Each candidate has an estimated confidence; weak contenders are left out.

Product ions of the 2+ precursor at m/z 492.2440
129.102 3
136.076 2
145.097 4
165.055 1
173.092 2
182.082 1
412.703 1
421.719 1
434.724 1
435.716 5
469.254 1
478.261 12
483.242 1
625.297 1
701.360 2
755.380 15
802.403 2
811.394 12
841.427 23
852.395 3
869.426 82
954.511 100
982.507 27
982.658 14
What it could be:
#1 TASVRADTY | 90%
Mods: none | Formula: C41H66N12O16 | Mass error: +1.5 ppm | Intensity explained: 8% | Bonds covered: 4 of 8 | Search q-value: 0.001 | Neutral mass: 982.473 Da | Residues the ladder does not order: T1-A2, S3-V4, R5-D7
Fragment assignments:
129.102 3 none
136.076 2 Y immonium
145.097 4 a2
165.055 1 none
173.092 2 b2
182.082 1 y1
412.703 1 none
421.719 1 none
434.724 1 none
435.716 5 none
469.254 1 none
478.261 12 none
483.242 1 prec-18^2+
625.297 1 y5
701.360 2 b7
755.380 15 none
802.403 2 b8
811.394 12 y7
841.427 23 none
852.395 3 none
869.426 82 none
954.511 100 none
982.507 27 none
982.658 14 none

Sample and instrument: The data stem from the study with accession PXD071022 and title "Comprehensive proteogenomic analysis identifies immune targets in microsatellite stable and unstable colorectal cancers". Derived from Homo sapiens. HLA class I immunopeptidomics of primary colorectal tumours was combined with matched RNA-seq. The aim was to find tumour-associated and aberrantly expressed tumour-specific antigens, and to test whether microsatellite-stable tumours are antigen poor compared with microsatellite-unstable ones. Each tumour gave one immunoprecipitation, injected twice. Conditions of this sample: material: primary tumor tissue (colon); clinical group: colorectal signet ring cell carcinoma; extract: HLA class I peptides (W6/32 immunoprecipitation). The analysis was done without digesting the sample with a protease. Measurements were performed with Orbitrap Ascend as the instrument.